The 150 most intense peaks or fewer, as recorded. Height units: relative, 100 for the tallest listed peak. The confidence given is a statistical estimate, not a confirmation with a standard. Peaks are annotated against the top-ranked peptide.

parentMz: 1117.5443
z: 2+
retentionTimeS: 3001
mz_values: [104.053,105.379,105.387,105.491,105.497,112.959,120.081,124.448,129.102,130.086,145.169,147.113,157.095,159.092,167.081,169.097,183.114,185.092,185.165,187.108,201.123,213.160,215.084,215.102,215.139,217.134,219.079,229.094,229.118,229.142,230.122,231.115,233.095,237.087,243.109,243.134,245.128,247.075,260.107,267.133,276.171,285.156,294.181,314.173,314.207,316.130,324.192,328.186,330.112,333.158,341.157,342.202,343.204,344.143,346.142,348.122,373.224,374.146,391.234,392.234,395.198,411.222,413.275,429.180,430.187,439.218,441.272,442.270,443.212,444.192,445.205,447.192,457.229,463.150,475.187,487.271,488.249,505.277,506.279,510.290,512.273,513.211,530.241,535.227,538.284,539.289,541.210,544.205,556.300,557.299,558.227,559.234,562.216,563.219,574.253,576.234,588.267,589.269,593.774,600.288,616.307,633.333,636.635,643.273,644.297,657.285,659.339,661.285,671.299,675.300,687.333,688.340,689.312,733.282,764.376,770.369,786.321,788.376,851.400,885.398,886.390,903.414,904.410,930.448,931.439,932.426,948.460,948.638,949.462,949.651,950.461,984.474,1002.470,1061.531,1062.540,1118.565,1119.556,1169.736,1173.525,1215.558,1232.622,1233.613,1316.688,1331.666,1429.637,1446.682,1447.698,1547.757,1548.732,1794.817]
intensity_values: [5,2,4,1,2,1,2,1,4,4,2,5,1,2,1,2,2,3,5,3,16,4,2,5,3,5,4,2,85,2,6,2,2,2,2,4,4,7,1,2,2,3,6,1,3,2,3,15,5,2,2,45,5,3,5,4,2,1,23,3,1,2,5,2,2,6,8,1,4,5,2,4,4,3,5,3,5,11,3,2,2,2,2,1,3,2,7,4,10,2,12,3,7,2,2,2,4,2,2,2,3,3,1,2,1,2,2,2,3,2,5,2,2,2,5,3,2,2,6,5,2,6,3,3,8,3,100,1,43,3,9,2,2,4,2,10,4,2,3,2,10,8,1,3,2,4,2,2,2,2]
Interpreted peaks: 147.113: y1; 294.181: y2; 391.234: y3; 505.277: y4; 633.333: y5; 764.376: y6; 851.400: y7; 948.460: y8; 1061.531: y9; 1232.622: y11; 1331.666: y12; 1446.682: y13; 1547.757: y14; 229.118: b2; 342.202: b3; 441.272: b4; 556.300: b5; 687.333: b6; 788.376: b7; 903.414: b8; 1002.470: b9; 1173.525: b11; 129.102: y1-18; 130.086: y1-17; 276.171: y2-18; 373.224: y3-18; 488.249: y4-17; 616.307: y5-17; 930.448: y8-18; 931.439: y8-17; 324.192: b3-18; 538.284: b5-18; 770.369: b7-18; 885.398: b8-18; 984.474: b9-18; 201.123: a2; 314.207: a3; 413.275: a4; 659.339: a6; 157.095: int(PS-28); 167.081: int(PS-18); 185.092: int(PS); 185.165: int(IV-28); 187.108: int(VD-28); 213.160: int(IV); 215.084: int(MT-18); 215.102: int(VD); 215.139: int(EI-28); 217.134: int(PF-28); 219.079: int(SM); 233.095: int(MT); 243.109: int(QN); 243.134: int(EI); 245.128: int(PF); 247.075: int(DM); 260.107: int(MQ); 285.156: int(NGI); 316.130: int(PSM); 328.186: int(IVD); 330.112: int(DMT-18); 346.142: int(VDM); 348.122: int(DMT); 374.146: int(MQN); 444.192: int(PSMQ); 447.192: int(VDMT); 457.229: int(EIVD); 463.150: int(DMTD); 104.053: M immonium; 120.081: F immonium; 230.122: b2 13C; 343.204: b3 13C; 392.234: y3 13C; 506.279: y4 13C; 539.289: b5-18 13C; 557.299: b5 13C; 688.340: b6 13C; 904.410: b8 13C; 949.462: y8 13C; 950.461: y8 13C2; 1062.540: y9 13C
Top candidate: VEIVDMTDVNGIPSMQNPFK (confident)
Modifications: none | Precursor error: -0.8 ppm | Bonds covered: 17 of 19 | From protein: Complement C5 isoform X1 (c5, A0A1S3PRG9) | Location: 170-189 | Taxon: Salmo salar | Measured neutral mass: 2233.074 Da

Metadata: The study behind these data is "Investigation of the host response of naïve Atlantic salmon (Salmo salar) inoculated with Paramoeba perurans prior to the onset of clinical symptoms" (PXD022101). Species: Salmo salar. The sample: material: blood serum. Digestion protease: trypsin. Instrument: Q Exactive, HCD.